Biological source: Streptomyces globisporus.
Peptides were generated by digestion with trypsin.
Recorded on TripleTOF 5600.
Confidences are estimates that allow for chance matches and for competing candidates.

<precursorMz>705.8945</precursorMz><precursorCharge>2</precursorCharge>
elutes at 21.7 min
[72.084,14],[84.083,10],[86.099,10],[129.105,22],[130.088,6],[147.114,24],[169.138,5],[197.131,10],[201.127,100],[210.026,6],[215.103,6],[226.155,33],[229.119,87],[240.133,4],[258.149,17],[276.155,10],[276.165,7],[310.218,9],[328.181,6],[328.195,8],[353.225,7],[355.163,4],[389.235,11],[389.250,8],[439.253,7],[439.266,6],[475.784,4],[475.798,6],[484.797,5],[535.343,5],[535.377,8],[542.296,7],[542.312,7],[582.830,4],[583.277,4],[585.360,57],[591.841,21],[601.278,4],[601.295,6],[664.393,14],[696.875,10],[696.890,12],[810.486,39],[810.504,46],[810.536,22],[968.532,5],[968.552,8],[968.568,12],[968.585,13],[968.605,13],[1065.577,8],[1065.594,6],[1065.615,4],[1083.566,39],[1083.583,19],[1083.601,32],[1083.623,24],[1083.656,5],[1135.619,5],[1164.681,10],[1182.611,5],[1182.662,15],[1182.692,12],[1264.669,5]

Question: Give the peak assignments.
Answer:
| m/z | ion |
|---|---|
| 86.099 | immonium L/I |
| 130.088 | y1-NH3 |
| 147.114 | y1 |
| 201.127 | a2 |
| 215.103 | internal VD |
| 226.155 | internal PK |
| 229.119 | b2 |
| 258.149 | y2-H2O |
| 276.155 | y2 |
| 328.181 | b3 |
| 389.235 | y3 |
| 439.253 | internal PVLE |
| 475.784 | y9-H2O^2 |
| 484.797 | y9^2 |
| 542.312 | y10^2 |
| 582.830 | y11-H2O^2 |
| 583.277 | b6-H2O |
| 585.360 | y5 |
| 591.841 | y11^2 |
| 601.278 | b6 |
| 696.890 | precursor-H2O^2 |
| 810.504 | y7 |
| 968.585 | y9 |
| 1065.594 | y10-H2O |
| 1083.601 | y10 |
| 1135.619 | b11 |
| 1164.681 | y11-H2O |
| 1182.662 | y11 |
| 1264.669 | b12 |

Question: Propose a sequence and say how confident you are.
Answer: DLVDGTPKPVLEK (0.99)